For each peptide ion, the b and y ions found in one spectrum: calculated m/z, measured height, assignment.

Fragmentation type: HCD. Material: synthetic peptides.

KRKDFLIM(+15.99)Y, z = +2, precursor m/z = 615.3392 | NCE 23
182.081;26 [y1]
329.117;52 [y2]
442.201;8 [y3]
451.285;16 [b7^2]
524.802;100 [b8^2]
528.325;7 [b4]
551.292;5 [y8^2]
788.478;16 [b6]
901.562;53 [b7]

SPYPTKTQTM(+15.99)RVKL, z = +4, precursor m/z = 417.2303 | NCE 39
132.102;63 [y1]
185.092;100 [b2]
260.197;56 [y2]
348.155;15 [b3]
359.265;6 [y3]
382.228;7 [y6^2]
440.255;19 [y11^3]
446.258;7 [y7^2]
452.232;8 [b8^2]
496.781;19 [y8^2]
515.366;24 [y4]
560.829;26 [y9^2]
611.353;38 [y10^2]
659.879;20 [y11^2]
662.402;11 [y5]
763.449;35 [y6]
891.508;18 [y7]
992.556;40 [y8]
1120.651;9 [y9]

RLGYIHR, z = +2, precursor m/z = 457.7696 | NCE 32
175.119;100 [y1]
312.178;3 [y2]
370.714;6 [b6^2]
379.719;3 [y6^2]
490.277;10 [b4]
603.361;35 [b5]
645.347;22 [y5]
740.420;51 [b6]
758.431;35 [y6]

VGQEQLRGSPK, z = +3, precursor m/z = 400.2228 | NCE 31
147.113;6 [y1]
157.097;11 [b2]
244.166;37 [y2]
272.664;1 [y5^2]
285.156;1 [b3]
329.206;2 [y6^2]
331.198;2 [y3]
388.219;5 [y4]
393.235;7 [y7^2]
457.756;16 [y8^2]
521.786;11 [y9^2]
526.778;1 [b10^2]
544.320;9 [y5]
550.296;100 [y10^2]
655.341;1 [b6]
657.404;12 [y6]
785.463;17 [y7]
914.505;28 [y8]
955.496;1 [b9]

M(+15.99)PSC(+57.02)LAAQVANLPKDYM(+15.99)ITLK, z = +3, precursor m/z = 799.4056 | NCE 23
147.113;9 [y1]
245.095;39 [b2]
260.197;5 [y2]
332.127;11 [b3]
492.158;8 [b4]
562.805;30 [y9^2]
605.242;7 [b5]
619.347;5 [y10^2]
676.279;5 [b6]
676.368;7 [y11^2]
711.887;22 [y12^2]
761.421;26 [y13^2]
806.895;5 [b15^2]
825.450;33 [y14^2]
860.969;72 [y15^2]
875.375;7 [b8]
896.487;100 [y16^2]
899.454;5 [y7]
953.029;39 [y17^2]
961.944;5 [b17^2]
1018.486;6 [b18^2]
1033.045;54 [y18^2]
1069.010;6 [b19^2]
1076.561;59 [y19^2]
1124.602;35 [y9]
1125.087;21 [y20^2]

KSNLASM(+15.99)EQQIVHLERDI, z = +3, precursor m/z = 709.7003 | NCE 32
132.102;22 [y1]
216.134;11 [b2]
391.711;53 [y6^2]
403.230;22 [y3]
441.246;14 [y7^2]
443.261;17 [b4]
503.237;13 [b9^2]
514.298;16 [b5]
532.273;35 [y4]
567.266;11 [b10^2]
645.357;51 [y5]
782.416;100 [y6]
807.401;17 [y13^2]
842.920;27 [y14^2]
877.408;11 [b8]
881.484;84 [y7]
994.568;23 [y8]
1005.467;13 [b9]
1122.627;15 [y9]

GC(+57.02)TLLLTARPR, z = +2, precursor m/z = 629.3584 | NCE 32
175.119;38 [y1]
218.059;58 [b2]
272.172;68 [y2]
300.682;5 [y5^2]
319.107;92 [b3]
357.224;15 [y6^2]
413.767;23 [y7^2]
428.273;9 [y3]
432.191;44 [b4]
470.309;24 [y8^2]
499.310;24 [y4]
520.832;56 [y9^2]
545.275;29 [b5]
600.358;83 [y5]
600.848;20 [y10^2]
658.359;7 [b6]
713.442;100 [y6]
759.407;3 [b7]
826.526;71 [y7]
939.610;25 [y8]
986.545;24 [b9]
1040.657;17 [y9]
1083.598;9 [b10]

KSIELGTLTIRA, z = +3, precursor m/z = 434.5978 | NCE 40
216.134;5 [b2]
229.634;1 [b4^2]
230.648;2 [y4^2]
246.156;13 [y2]
287.190;1 [y5^2]
329.218;7 [b3]
359.240;38 [y3]
458.261;17 [b4]
460.288;100 [y4]
487.287;1 [y9^2]
571.345;3 [b5]
573.372;22 [y5]
628.366;4 [b6]
674.420;4 [y6]
729.414;3 [b7]
731.441;4 [y7]
844.525;1 [y8]

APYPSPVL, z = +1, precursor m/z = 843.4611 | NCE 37
169.097;48 [b2]
231.170;14 [y2]
328.223;100 [y3]
332.160;20 [b3]
415.255;21 [y4]
429.213;7 [b4]
512.308;21 [y5]
516.245;4 [b5]
675.371;4 [y6]
712.366;1 [b7]
772.424;1 [y7]

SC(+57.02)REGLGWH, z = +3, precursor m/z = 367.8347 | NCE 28
156.077;100 [y1]
200.092;1 [y3^2]
202.589;1 [b3^2]
248.070;2 [b2]
256.634;1 [y4^2]
267.110;1 [b4^2]
295.621;1 [b5^2]
342.156;7 [y2]
399.178;26 [y3]
404.171;5 [b3]
427.717;8 [y7^2]
507.732;15 [y8^2]
512.262;3 [y4]
533.214;2 [b4]
590.235;18 [b5]
698.326;1 [y6]
703.319;1 [b6]
760.341;1 [b7]